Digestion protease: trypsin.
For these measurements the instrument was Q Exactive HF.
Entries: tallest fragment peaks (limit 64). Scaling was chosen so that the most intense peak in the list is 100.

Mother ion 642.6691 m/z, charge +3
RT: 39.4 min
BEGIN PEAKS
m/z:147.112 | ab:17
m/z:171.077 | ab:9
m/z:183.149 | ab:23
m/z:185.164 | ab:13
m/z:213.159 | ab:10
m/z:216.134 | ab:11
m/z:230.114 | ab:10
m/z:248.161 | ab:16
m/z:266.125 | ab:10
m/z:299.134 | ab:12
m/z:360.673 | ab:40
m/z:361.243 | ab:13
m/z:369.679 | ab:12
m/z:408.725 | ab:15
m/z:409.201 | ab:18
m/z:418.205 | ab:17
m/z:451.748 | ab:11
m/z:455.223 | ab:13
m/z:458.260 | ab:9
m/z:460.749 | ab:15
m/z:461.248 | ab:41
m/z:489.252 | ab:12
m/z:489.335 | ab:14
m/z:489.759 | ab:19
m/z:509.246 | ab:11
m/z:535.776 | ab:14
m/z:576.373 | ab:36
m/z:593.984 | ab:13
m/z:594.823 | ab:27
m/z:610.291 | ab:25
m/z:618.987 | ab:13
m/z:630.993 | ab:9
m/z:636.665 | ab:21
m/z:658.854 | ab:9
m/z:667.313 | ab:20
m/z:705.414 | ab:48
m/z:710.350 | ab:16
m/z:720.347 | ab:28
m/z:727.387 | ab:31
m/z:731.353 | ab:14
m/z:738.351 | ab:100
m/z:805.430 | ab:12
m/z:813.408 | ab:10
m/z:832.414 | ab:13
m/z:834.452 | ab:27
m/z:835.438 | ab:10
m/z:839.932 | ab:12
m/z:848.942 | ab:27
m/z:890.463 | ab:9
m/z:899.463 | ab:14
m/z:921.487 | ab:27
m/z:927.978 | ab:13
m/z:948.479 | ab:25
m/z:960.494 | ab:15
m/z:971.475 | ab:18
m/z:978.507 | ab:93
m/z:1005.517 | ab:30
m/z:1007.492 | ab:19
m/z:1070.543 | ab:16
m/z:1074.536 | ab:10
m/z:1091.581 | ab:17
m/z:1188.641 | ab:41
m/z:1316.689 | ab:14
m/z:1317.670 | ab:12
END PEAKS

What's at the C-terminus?
K = lysine.

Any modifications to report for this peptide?
No.

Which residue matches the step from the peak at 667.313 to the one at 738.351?
Measured gap 71.038 versus residue mass 71.037: a match to alanine (A).

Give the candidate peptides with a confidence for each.
AGTSGVHGAPLGSEESKLTK
ID confidence: 0.99
Other contenders: none

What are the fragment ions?
147.112: y1, 248.161: y2, 361.243: y3, 489.335: y4, 576.373: y5, 705.414: y6, 834.452: y7, 921.487: y8, 461.248: y8^2, 978.507: y9, 489.759: y9^2, 1091.581: y10, 1188.641: y11, 594.823: y11^2, 1316.689: y13, 658.854: y13^2, 727.387: y14^2, 805.430: y16^2, 848.942: y17^2, 899.463: y18^2, 927.978: y19^2, 618.987: y19^3, 230.114: b3, 610.291: b7, 667.313: b8, 738.351: b9, 369.679: b9^2, 418.205: b10^2, 948.479: b11, 1005.517: b12, 839.932: b18^2, 408.725: y7-18^2, 960.494: y9-18, 299.134: b4-18, 455.223: b6-18, 720.347: b9-18, 360.673: b9-18^2, 409.201: b10-18^2, 1074.536: b13-18, 636.665: parent-18^3, 216.134: int SK, 266.125: int HGA, 458.260: int ESKL